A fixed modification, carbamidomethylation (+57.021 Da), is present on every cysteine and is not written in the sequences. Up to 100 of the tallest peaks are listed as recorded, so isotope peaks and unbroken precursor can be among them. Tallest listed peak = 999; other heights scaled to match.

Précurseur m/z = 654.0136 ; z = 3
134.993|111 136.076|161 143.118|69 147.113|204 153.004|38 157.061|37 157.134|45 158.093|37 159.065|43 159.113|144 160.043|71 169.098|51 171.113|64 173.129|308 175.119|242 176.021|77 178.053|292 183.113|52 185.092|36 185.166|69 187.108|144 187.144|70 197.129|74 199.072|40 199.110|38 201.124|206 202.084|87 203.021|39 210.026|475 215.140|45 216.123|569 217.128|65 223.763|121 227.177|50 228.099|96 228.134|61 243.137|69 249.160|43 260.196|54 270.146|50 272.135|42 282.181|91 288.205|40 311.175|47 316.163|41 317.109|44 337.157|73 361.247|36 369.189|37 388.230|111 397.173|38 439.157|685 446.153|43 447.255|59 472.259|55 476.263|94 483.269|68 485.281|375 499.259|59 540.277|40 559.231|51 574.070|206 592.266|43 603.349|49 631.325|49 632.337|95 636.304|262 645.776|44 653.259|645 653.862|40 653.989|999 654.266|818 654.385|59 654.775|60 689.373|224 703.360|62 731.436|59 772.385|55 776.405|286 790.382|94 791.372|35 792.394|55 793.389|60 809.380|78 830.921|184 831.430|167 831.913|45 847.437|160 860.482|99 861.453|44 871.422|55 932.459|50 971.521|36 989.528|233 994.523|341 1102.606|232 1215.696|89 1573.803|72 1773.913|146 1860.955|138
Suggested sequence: VSLSNDELLEEKQNTIK, probability 99%
Modified residues: none
Mass error: +1.5 ppm
Share of listed intensity explained: 17%
Bonds covered: 13 of 16
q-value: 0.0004
Taxon: Saccharomyces cerevisiae
Precursor neutral mass: 1959.019 Da
Residues the ladder does not order: N5-E7, Q13-N14
Assignments: 147.113 -> y1, 260.196 -> y2, 361.247 -> y3, 603.349 -> y5, 731.436 -> y6, 860.482 -> y7, 989.528 -> y8, 1102.606 -> y9, 1215.696 -> y10, 1573.803 -> y13, 830.921 -> y14++, 1773.913 -> y15, 1860.955 -> y16, 187.108 -> b2, 971.521 -> b9, 169.098 -> b2-H2O, 282.181 -> b3-H2O, 159.113 -> a2, 831.430 -> y14++ M+1

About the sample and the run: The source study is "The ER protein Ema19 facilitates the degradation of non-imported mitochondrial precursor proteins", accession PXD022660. Species listed for the study: Chlamydomonas reinhardtii and Saccharomyces cerevisiae. Sample details: material: cell lysate; medium: full medium with 2% glucose; extract: GFP-Trap co-immunoprecipitation, on-bead tryptic digest. Digestion protease: trypsin. The data come from Q Exactive HF. Charge deconvolution was applied to those fragments whose charge was readable.